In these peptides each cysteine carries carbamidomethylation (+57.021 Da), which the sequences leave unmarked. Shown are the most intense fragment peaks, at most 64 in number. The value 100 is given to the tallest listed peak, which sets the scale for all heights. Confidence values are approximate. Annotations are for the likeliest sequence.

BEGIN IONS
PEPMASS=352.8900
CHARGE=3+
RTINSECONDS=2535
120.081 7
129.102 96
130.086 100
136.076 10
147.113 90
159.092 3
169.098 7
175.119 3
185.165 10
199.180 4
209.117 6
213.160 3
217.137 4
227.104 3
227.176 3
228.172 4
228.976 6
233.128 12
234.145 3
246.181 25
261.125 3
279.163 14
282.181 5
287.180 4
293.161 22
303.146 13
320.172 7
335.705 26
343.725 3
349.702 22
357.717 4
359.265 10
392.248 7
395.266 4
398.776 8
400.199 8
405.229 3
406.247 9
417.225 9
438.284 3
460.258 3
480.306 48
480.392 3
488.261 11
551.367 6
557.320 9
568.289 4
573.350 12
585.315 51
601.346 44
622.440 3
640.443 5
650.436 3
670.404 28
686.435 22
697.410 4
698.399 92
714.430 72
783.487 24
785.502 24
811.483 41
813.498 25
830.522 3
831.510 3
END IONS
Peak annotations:
  129.102 y1-H2O
  130.086 y1-NH3
  136.076 immonium Y
  147.113 y1
  169.098 internal PA
  185.165 internal LV-CO
  199.180 internal IL-CO
  209.117 b3²⁺
  213.160 internal LV
  227.176 internal IL
  228.172 y2-H2O
  233.128 a2
  246.181 y2
  261.125 b2
  282.181 internal PAI
  293.161 b5²⁺
  320.172 internal YR
  349.702 b6²⁺
  359.265 y3
  395.266 internal PAIL
  398.776 y7²⁺
  400.199 b3-NH3
  406.247 b7²⁺
  417.225 b3
  438.284 internal RPAI
  480.306 y8²⁺
  488.261 internal YRPA
  557.320 a5
  568.289 b5-NH3
  585.315 b5
  640.443 y6
  670.404 a6
  698.399 b6
  783.487 a7
  811.483 b7
First choice: PYRPAILVK
Est. probability: 99%
Intensity explained: 71%
Bonds covered: 7 of 8
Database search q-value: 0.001
Precursor neutral mass: 1055.648 Da
Specificity: one end was not made by the enzyme

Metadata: Experimental condition: organism: Metallosphaera javensis; material: whole cells; treatment: none (host monoculture). Protein digestion was performed with trypsin. Tandem mass spectra were obtained on Orbitrap Exploris 480 by means of HCD fragmentation.